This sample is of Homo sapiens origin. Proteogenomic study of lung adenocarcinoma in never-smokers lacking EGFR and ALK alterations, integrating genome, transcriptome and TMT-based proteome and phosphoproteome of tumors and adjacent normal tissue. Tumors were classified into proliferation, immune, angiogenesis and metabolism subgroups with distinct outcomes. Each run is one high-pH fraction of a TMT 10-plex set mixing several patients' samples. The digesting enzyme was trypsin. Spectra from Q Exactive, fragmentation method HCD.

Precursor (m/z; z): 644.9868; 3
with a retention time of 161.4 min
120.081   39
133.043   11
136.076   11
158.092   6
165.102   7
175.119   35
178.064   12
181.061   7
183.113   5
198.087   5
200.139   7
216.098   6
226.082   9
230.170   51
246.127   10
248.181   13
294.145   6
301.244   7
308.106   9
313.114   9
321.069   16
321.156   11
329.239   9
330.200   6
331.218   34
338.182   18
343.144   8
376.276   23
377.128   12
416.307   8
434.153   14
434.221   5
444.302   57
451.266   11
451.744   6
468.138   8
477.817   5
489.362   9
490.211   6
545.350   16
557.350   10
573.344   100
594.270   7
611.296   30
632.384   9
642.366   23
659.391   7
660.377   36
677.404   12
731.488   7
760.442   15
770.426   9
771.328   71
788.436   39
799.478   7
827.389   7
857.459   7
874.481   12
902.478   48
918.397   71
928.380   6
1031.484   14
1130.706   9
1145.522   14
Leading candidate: (tmt)-TLESQNLFC(cam)C(cam)LYR
Estimated probability: 0.99
Modifications: a TMT 6/10/11-plex tag on the N-terminus, carbamidomethylation on C9 and carbamidomethylation on C10
Elemental formula: C81[13C]4H134N21[15N]O25S2
Precursor error: -2.6 ppm
Matched intensity: 77%
Bonds covered: 12 of 12
Taxon: Homo sapiens
Peak annotations: 120.081 [imm(F)], 133.043 [imm(C(cam))], 136.076 [imm(Y)], 158.092 [y1-NH3], 175.119 [y1], 198.087 [int SQ-H2O], 216.098 [int SQ], 230.170 [cleaved tag], 308.106 [int FC(cam)], 321.069 [int C(cam)C(cam)], 321.156 [y2-NH3], 331.218 [b1], 338.182 [y2], 416.307 [a2], 434.153 [int C(cam)C(cam)L], 444.302 [b2], 451.266 [y3], 468.138 [int FC(cam)C(cam)], 545.350 [a3], 573.344 [b3], 594.270 [y4-NH3], 611.296 [y4], 632.384 [a4], 642.366 [b4-H2O], 660.377 [b4], 760.442 [a5], 770.426 [b5-H2O], 771.328 [y5], 788.436 [b5], 874.481 [a6], 902.478 [b6], 918.397 [y6], 1031.484 [y7], 1145.522 [y8]